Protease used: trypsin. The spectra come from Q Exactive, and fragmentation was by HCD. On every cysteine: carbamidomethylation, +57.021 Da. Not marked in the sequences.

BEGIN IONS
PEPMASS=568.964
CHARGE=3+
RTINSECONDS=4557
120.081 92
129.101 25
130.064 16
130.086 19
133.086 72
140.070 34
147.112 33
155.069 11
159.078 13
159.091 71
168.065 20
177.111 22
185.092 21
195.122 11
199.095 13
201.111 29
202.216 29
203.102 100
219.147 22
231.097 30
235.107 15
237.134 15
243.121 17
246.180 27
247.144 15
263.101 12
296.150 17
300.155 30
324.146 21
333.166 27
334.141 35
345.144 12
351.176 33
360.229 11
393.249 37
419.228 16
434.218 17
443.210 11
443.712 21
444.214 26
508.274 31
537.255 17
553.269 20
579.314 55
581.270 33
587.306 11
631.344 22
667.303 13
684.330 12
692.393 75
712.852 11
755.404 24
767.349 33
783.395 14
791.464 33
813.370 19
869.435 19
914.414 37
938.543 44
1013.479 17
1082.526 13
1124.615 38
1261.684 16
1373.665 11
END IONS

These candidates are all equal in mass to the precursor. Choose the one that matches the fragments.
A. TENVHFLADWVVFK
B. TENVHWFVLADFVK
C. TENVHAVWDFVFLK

TENVHWFVLADFVK, choice B. Count of matched b and y ions: 9 for A, 18 for B and 8 for C.

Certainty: 99%
Peak annotations:
147.11: y1
246.18: y2
393.25: y3
508.27: y4
579.31: y5
692.39: y6
791.46: y7
938.54: y8
1124.62: y9
1261.68: y10
631.34: y10^2+
231.10: b2
345.14: b3
444.21: b4
581.27: b5
767.35: b6
914.41: b7
1013.48: b8
129.10: y1-H2O
130.09: y1-NH3
203.10: a2
553.27: a5
219.15: int(FV-CO)
235.11: int(DF-CO)
237.13: int(VH)
247.14: int(FV)
263.10: int(DF)
296.15: int(HW-CO)
300.16: int(LAD)
324.15: int(HW)
334.14: int(ADF)
351.18: int(NVH)
360.23: int(FVL)
537.26: int(NVHW)
120.08: Imm-F
159.09: Imm-W